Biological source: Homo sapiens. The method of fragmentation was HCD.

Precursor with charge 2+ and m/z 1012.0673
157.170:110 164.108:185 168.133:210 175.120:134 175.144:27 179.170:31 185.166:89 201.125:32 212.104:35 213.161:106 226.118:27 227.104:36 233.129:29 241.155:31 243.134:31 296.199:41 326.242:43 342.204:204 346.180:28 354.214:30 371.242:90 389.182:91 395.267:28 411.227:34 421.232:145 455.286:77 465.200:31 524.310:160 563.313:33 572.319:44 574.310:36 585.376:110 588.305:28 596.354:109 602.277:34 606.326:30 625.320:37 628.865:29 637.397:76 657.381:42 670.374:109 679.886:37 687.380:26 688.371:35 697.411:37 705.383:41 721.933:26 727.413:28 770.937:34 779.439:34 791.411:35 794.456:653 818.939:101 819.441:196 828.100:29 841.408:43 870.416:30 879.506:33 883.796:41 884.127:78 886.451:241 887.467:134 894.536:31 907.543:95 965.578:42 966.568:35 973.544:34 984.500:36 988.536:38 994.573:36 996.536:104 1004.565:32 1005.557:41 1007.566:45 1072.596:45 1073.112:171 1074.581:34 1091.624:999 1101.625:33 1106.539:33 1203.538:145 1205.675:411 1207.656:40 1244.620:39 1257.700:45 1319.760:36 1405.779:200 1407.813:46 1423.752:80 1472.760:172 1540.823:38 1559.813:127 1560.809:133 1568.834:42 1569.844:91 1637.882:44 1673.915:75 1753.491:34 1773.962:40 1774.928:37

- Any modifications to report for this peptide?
  Nope.

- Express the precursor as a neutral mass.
  2022.120 Da, which is the difference m/z − 1.00728 multiplied by 2.

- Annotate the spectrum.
  175.120,y1
185.166,a2
201.125,int SL
212.104,int NP
213.161,b2
226.118,int PQ
243.134,int EL
342.204,b3
354.214,y3-17
371.242,y3
455.286,b4
596.354,y5
687.380,b6-18
705.383,b6
794.456,y7
907.543,y8
994.573,y9
1091.624,y10
1205.675,y11
1405.779,y13

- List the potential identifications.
    LVELYSLNPSLPTPQPVR (confident, 99%)